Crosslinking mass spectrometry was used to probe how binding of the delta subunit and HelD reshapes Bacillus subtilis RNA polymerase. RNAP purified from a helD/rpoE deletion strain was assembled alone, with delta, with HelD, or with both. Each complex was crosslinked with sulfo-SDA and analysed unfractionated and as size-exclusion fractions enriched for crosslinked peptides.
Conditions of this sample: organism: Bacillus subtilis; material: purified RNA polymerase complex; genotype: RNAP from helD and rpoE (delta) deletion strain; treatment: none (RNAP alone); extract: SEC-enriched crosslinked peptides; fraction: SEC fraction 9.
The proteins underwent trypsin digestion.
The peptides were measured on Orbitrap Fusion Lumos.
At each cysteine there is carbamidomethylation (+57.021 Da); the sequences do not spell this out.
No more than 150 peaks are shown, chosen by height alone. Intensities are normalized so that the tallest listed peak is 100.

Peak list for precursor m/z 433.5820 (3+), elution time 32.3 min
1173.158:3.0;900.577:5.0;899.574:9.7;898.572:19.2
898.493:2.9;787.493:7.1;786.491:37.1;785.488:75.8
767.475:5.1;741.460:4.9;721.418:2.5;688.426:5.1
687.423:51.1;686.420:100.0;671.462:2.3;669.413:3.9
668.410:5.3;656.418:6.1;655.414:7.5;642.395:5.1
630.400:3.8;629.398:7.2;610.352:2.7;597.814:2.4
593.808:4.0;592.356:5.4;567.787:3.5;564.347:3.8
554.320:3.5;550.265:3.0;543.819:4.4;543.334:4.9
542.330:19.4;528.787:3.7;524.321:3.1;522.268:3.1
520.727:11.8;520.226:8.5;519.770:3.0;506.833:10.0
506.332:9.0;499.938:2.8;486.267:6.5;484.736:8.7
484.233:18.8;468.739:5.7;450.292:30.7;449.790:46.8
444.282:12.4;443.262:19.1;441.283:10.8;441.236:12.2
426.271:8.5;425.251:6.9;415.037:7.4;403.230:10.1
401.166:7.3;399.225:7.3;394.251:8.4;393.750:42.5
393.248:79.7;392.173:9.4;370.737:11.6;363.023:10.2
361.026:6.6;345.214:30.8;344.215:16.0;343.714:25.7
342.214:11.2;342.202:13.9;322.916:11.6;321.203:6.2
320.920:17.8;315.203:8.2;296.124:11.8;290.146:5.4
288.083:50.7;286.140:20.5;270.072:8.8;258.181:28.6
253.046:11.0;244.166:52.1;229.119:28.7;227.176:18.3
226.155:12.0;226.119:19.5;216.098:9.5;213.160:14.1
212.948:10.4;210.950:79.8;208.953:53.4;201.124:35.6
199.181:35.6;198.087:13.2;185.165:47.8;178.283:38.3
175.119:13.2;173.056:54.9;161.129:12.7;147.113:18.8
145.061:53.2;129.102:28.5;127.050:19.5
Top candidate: DGDILVGKVTPKG
Confidence: toss-up
Other possibilities: DGDLLVGKVTPKG, toss-up
Mass alone cannot separate the I and L versions.
Observed mass: 1297.724 Da
Fragment assignments (top candidate):
145.061 a2
173.056 b2
270.072 b3-18
286.140 int. GDI
288.083 b3
315.203 y6^2
342.202 int. DIL
343.714 y7^2
344.215 y7^2 13C
393.248 y8^2
393.750 y8^2 13C
394.251 y8^2 13C2
399.225 int. GDIL
401.166 b4
426.271 int. KVTP
449.790 y9^2
450.292 y9^2 13C
506.332 y10^2
506.833 y10^2 13C
592.356 y12^2
629.398 y6
630.400 y6 13C
668.410 y7-18
669.413 y7-18 13C
686.420 y7
687.423 y7 13C
688.426 y7 13C2
767.475 y8-18
785.488 y8
786.491 y8 13C
787.493 y8 13C2
898.572 y9
899.574 y9 13C
900.577 y9 13C2